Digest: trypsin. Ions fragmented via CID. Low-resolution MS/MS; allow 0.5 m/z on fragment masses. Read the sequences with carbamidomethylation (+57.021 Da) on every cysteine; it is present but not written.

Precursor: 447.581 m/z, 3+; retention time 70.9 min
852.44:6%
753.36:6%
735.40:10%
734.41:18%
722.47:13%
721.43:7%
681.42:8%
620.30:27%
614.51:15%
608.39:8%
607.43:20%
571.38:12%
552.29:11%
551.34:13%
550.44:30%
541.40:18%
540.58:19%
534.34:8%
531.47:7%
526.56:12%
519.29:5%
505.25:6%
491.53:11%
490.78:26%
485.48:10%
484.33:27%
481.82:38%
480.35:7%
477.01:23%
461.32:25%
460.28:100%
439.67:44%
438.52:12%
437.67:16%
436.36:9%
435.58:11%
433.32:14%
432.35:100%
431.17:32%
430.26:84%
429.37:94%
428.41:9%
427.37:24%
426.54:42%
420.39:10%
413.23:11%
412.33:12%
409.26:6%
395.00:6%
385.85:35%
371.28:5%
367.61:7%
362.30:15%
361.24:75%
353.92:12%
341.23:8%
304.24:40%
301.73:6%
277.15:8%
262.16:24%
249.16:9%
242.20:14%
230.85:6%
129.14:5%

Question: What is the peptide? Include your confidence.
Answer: LKELSYM[+15.9949]VVSR
Confidence: high, 99%

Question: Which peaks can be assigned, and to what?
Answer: 230.85 [y4^2+] | 242.20 [b2] | 262.16 [y2] | 277.15 [b5-18^2+] | 304.24 [y5^2+] | 361.24 [y3] | 362.30 [y3 13C] | 367.61 [b6^2+] | 371.28 [b3] | 385.85 [y6^2+] | 420.39 [y7-18^2+] | 429.37 [y7^2+] | 432.35 [b7-18^2+] | 460.28 [y4] | 461.32 [y4 13C] | 481.82 [b8-18^2+] | 484.33 [b4] | 485.48 [b4 13C] | 490.78 [b8^2+] | 531.47 [b9-18^2+] | 540.58 [b9^2+] | 550.44 [y9^2+] | 571.38 [b5] | 607.43 [y5] | 608.39 [y5 13C] | 614.51 [y10^2+] | 734.41 [b6] | 735.40 [b6 13C] | 753.36 [y6-17]

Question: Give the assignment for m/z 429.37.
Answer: m/z 429.37 = y7^2+; the last 7 residues (SYMVVSR), charge 2+.

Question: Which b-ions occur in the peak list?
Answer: b2, b3, b4, b5, b6, b8 and b9.

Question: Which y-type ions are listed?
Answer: y2, y3, y4, y5, y6, y7, y9 and y10.